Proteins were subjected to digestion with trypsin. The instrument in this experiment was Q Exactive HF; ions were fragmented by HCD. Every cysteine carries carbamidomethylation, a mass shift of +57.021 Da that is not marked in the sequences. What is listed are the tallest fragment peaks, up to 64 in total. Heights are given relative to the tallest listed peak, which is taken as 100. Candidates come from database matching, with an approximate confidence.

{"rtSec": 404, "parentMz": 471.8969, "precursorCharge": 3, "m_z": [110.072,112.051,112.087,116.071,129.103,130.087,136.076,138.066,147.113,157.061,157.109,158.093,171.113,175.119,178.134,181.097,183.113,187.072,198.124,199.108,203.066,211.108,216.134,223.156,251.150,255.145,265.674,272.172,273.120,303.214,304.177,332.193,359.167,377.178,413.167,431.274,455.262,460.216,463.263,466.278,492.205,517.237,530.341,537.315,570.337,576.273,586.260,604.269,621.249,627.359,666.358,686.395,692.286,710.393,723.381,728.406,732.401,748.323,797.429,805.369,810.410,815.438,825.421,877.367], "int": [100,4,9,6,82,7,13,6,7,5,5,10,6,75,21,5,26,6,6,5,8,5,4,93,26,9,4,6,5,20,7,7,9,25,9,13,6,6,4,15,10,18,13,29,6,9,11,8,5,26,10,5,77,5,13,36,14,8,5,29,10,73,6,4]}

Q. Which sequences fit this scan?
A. RSDTGSSGEAYKR
How sure: high

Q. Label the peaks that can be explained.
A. y_1 175.119, y_2 303.214, y_3 466.278, y_4 537.315, y_5 666.358, y_6 723.381, y_7 810.410, b_3 359.167, b_4 460.216, b_5 517.237, b_6 604.269, b_8 748.323, b_9 877.367, y_1-H2O 157.109, y_1-NH3 158.093, b_6-H2O 586.260, a_6 576.273, imm. R-NH3 112.087, imm. Y 136.076
Likely co-fragmented peptide: HIAEDSDR, charge 2, m/z 471.72; its peaks: b_2 251.150, y_3 377.178, y_4 492.205, y_5 621.249, y_6 692.286, y_7 805.369